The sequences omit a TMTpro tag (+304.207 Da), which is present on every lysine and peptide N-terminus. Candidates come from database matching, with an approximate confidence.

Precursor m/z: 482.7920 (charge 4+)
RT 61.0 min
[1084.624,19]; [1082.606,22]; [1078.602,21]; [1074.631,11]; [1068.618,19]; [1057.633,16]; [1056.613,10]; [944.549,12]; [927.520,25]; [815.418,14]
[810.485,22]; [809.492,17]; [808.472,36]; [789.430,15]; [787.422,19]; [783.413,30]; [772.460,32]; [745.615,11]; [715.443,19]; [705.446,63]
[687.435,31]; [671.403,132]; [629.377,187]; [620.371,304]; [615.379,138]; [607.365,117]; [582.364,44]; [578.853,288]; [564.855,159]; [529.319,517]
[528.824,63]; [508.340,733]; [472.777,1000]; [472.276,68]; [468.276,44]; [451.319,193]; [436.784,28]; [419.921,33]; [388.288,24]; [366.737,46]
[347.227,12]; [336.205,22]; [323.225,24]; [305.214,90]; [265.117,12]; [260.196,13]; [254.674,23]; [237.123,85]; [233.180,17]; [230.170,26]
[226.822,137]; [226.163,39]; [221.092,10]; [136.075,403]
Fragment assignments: 472.777 b6++, 508.340 y2, 529.319 b7++, 136.075 Y immonium, 620.371 b9-H2O++, 578.853 b8++, 451.319 y1, 629.377 b9++, 671.403 y3, 305.214 intact tag, 237.123 int. TY-CO, 366.737 b4++, 226.163 y1++, 927.520 b6-NH3, 254.674 y2++, 1082.606 y7-NH3, 336.205 y3++, 715.443 b4-NH3, 1057.633 b7, 944.549 b6, 265.117 int. TY, 221.092 int. YG
Peptide matches: {"TGIRPDLVTYGK": "almost certain"}
Elemental formula: C75[13C]14H148N18[15N]4O24 | Calculated mass: 1927.1388 Da | Mass error: +0.1 ppm | Matched intensity: 76% | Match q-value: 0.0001 | Species: Bdellovibrio bacteriovorus | Order taken from the database: T1-R4, P5-D6

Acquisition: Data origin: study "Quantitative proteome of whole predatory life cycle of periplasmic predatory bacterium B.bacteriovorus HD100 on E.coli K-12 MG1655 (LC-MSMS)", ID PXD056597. The sample analysed here came from Bdellovibrio bacteriovorus HD100. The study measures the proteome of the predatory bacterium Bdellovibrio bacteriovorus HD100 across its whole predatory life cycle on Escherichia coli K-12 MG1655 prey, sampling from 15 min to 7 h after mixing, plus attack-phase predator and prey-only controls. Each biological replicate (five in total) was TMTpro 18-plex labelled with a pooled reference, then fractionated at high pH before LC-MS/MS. Experimental condition: strain: HD100 and K-12 MG1655; material: cell pellet; genotype: wild type; medium: Ca/HEPES buffer. Digest: trypsin. Which instrument? Orbitrap Fusion Lumos.